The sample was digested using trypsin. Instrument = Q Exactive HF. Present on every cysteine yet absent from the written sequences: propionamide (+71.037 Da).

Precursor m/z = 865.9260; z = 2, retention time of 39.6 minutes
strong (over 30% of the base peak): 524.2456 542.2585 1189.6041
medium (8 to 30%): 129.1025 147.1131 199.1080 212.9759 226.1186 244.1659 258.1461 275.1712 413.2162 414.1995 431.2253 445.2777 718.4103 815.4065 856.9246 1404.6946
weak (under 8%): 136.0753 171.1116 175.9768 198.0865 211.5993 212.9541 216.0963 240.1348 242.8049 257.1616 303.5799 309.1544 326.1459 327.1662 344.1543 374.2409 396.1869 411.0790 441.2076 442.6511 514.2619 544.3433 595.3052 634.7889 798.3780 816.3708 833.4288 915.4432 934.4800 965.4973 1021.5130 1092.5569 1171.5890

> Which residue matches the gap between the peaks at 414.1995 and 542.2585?
gap=128.0590; residue=glutamine (Q); residue mass=128.0586

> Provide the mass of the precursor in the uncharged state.
Multiplying (m/z − 1.00728) by 2 gives a neutral mass of 1729.837 Da.

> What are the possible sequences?
TPQSQPASTDSSVAVQK - 99%

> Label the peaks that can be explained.
y12+: 1189.6041
b5+: 542.2585
b5-H2O+: 524.2456
internal-PQ: 226.1186
y14+: 1404.6946
y4+: 445.2777
y2-NH3+: 258.1461
y2+: 275.1712
y1-H2O+: 129.1025
y16++: 815.4065
y7+: 718.4103
b2+: 199.1080
b4+: 414.1995
parent-H2O++: 856.9246
y1+: 147.1131
a2+: 171.1116
y2-H2O+: 257.1616
y9+: 934.4800
b4-H2O+: 396.1869
b3-H2O+: 309.1544
y10+: 1021.5130
y12++: 595.3052
b3+: 327.1662
y11+: 1092.5569
y12-H2O+: 1171.5890
internal-QS: 216.0963
internal-PQSQ: 441.2076
y3+: 374.2409
internal-QSQ: 344.1543
y5+: 544.3433
internal-QSQ-H2O: 326.1459
y8+: 833.4288
internal-QS-H2O: 198.0865
a5+: 514.2619

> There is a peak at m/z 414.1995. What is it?
m/z 414.1995 is due to b4+, that is, the first 4 residues (TPQS), charge 1+.